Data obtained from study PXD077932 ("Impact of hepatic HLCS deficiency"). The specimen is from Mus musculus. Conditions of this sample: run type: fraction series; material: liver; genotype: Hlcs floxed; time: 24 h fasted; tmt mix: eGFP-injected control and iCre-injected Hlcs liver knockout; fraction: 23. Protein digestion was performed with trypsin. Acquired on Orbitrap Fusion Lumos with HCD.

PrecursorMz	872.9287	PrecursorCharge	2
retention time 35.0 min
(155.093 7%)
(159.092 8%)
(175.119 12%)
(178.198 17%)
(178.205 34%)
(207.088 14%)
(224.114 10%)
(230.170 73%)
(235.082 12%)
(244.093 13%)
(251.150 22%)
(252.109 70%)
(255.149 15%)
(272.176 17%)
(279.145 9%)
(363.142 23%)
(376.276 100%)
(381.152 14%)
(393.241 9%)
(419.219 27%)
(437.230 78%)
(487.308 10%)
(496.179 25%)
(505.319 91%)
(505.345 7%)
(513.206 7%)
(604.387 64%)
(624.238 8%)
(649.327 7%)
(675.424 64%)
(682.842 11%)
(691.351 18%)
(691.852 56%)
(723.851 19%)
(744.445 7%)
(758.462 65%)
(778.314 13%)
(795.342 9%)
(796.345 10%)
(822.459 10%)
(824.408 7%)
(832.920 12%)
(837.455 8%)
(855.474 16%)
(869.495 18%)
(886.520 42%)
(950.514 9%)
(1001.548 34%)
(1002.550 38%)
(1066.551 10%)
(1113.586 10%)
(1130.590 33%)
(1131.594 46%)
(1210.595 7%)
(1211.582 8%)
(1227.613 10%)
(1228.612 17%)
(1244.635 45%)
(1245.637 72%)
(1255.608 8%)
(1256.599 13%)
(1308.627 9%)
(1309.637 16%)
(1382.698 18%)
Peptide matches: {"WLHNEDQM[+15.9949]AVEK[+229.1629]": "99%"}
Modified residues: oxidation on M8 and a TMT 6/10/11-plex tag on K12
Elemental formula: C73[13C]4H118N19[15N]O24S
Theoretical neutral mass: 1743.8453 Da
Precursor error: -1.4 ppm
Protein: Transaldolase (Taldo1, Q93092)
Position in protein: 296-307
Species: Mus musculus
Measured neutral mass: 1743.843 Da
Order taken from the database: W1-H3, N4-D6
Annotation:
(155.093 7%) [?]
(159.092 8%) [imm. W]
(175.119 12%) [?]
(178.198 17%) [?]
(178.205 34%) [?]
(207.088 14%) [?]
(224.114 10%) [?]
(230.170 73%) [whole tag]
(235.082 12%) [?]
(244.093 13%) [?]
(251.150 22%) [?]
(252.109 70%) [?]
(255.149 15%) [?]
(272.176 17%) [a2]
(279.145 9%) [?]
(363.142 23%) [internal-HNE-H2O]
(376.276 100%) [y1]
(381.152 14%) [internal-HNE]
(393.241 9%) [?]
(419.219 27%) [b3-H2O]
(437.230 78%) [b3]
(487.308 10%) [y2-H2O]
(496.179 25%) [internal-HNED]
(505.319 91%) [y2]
(505.345 7%) [?]
(513.206 7%) [?]
(604.387 64%) [y3]
(624.238 8%) [?]
(649.327 7%) [?]
(675.424 64%) [y4]
(682.842 11%) [?]
(691.351 18%) [?]
(691.852 56%) [?]
(723.851 19%) [?]
(744.445 7%) [?]
(758.462 65%) [y5-CH4SO]
(778.314 13%) [b6-NH3]
(795.342 9%) [b6]
(796.345 10%) [?]
(822.459 10%) [y5]
(824.408 7%) [?]
(832.920 12%) [?]
(837.455 8%) [?]
(855.474 16%) [?]
(869.495 18%) [?]
(886.520 42%) [y6-CH4SO]
(950.514 9%) [y6]
(1001.548 34%) [y7-CH4SO]
(1002.550 38%) [y7-CH4SO isotope]
(1066.551 10%) [?]
(1113.586 10%) [?]
(1130.590 33%) [y8-CH4SO]
(1131.594 46%) [y8-CH4SO isotope]
(1210.595 7%) [?]
(1211.582 8%) [?]
(1227.613 10%) [?]
(1228.612 17%) [?]
(1244.635 45%) [y9-CH4SO]
(1245.637 72%) [?]
(1255.608 8%) [?]
(1256.599 13%) [?]
(1308.627 9%) [y9]
(1309.637 16%) [?]
(1382.698 18%) [?]